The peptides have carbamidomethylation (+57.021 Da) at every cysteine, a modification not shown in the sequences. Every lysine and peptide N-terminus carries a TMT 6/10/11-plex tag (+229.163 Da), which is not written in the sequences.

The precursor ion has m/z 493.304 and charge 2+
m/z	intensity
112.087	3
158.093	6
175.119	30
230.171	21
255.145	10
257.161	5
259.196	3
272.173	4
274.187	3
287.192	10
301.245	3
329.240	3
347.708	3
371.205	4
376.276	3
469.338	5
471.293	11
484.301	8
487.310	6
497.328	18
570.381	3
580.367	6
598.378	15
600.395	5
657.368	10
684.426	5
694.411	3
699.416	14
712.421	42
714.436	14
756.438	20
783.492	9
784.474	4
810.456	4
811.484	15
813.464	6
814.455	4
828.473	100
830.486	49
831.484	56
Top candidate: GPLTNVR
Est. probability: 98%
Modified residues: only the fixed ones
Formula: C40[13C]4H77N12[15N]O12
Calculated monoisotopic mass: 984.5919 Da
Explained intensity: 42%
Backbone bonds with an ion: 5 of 6
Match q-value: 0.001
Organism: Chlamydomonas reinhardtii
Matched peaks: immonium R-NH3 = 112.09, y1-NH3 = 158.09, y1 = 175.12, whole tag = 230.17, y2-NH3 = 257.16, a1 = 259.20, y2 = 274.19, b1 = 287.19, y3-NH3 = 371.21, a3 = 469.34, parent-H2O(2+) = 484.30, b3 = 497.33, a4 = 570.38, b4-H2O = 580.37, b4 = 598.38, a5 = 684.43, b5-H2O = 694.41, y6 = 699.42, b5 = 712.42, a6 = 783.49, b6 = 811.48

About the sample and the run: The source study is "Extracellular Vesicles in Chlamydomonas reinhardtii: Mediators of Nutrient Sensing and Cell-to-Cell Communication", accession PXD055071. Source species: Chlamydomonas reinhardtii. Cells grown in TAP or nitrogen-free TAP under continuous light at 25 °C; extracellular vesicles isolated from culture medium and proteins analysed by LC-MS/MS on an Orbitrap Fusion. Sample conditions: material: extracellular vesicles from culture medium. Digestion of the proteins employed trypsin. Measured on Orbitrap Fusion (HCD).